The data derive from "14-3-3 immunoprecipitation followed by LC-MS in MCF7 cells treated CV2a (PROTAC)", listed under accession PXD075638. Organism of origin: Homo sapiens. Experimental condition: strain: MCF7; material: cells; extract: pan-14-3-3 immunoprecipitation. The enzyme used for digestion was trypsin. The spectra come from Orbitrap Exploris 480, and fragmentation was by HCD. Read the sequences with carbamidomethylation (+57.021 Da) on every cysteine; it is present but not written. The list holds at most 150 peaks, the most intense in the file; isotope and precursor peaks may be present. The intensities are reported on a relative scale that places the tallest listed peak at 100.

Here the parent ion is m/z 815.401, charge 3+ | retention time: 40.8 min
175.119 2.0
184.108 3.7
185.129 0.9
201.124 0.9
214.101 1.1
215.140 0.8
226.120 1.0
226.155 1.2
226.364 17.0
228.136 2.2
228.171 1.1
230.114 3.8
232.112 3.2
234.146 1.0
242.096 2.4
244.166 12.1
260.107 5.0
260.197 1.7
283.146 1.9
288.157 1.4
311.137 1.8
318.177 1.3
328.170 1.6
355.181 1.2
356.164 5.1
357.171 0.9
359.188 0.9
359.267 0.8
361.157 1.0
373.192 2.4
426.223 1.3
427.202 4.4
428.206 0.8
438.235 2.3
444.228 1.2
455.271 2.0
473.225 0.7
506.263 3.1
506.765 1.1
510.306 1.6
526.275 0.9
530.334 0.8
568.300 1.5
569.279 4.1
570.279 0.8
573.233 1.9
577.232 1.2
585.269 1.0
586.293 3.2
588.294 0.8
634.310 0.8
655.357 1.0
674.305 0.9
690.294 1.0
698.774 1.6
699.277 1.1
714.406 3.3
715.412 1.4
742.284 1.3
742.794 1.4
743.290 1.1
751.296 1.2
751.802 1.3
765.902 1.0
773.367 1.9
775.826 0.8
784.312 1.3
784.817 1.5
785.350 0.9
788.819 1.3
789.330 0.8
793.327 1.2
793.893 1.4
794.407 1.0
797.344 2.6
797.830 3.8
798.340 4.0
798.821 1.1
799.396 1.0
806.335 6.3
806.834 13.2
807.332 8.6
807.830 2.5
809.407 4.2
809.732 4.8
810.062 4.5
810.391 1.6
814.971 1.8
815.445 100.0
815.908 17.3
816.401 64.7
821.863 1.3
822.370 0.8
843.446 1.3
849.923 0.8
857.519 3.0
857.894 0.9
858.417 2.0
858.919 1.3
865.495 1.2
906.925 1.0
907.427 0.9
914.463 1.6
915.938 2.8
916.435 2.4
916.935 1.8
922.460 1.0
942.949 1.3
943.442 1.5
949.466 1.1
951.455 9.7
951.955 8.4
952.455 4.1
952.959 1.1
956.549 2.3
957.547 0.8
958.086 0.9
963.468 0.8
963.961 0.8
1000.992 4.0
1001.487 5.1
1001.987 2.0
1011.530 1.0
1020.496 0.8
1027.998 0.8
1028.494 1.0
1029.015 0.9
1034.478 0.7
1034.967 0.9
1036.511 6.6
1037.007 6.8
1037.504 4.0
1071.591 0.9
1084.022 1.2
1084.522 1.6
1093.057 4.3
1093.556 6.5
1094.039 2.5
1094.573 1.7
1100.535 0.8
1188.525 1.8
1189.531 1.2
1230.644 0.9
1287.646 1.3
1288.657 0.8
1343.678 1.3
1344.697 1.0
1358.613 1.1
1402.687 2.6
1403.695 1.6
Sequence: QMIAVADENQNHHLEPEEVLK (confidence 99%)
PTMs: none
Formula: C104H166N30O36S
Calculated mass: 2443.1802 Da
Organism: Homo sapiens
Precursor neutral mass: 2443.181 Da
Fragment ions: a2 (232.112), b2-18 (242.096), b2 (260.107), y2 (260.197), b3-18 (355.181), b3-17 (356.164), b3-17 13C (357.171), y3 (359.267), b3 (373.192), b4-18 (426.223), b4-17 (427.202), b4-17 13C (428.206), b4 (444.228), b5-17 (526.275), internal PEEVL (568.300), y6 (714.406), y6 13C (715.412), y13^2+ (793.893), prec-18^3+ (809.407), y7 (843.446), y15-18^2+ (906.925), y15-18^2+ 13C (907.427), y15^2+ (915.938), y15^2+ 13C (916.435), y15^2+ 13C2 (916.935), y16-17^2+ (942.949), y16-17^2+ 13C (943.442), y16^2+ (951.455), y16^2+ 13C (951.955), y16^2+ 13C2 (952.455), y16^2+ 13C3 (952.959), y17^2+ (1000.992), y17^2+ 13C (1001.487), y17^2+ 13C2 (1001.987), y18-17^2+ (1027.998), y18-17^2+ 13C (1028.494), b18-18^2+ (1034.478), b18-17^2+ (1034.967), y18^2+ (1036.511), y18^2+ 13C (1037.007), y18^2+ 13C2 (1037.504), y19^2+ (1093.057), y19^2+ 13C (1093.556), y10 (1230.644)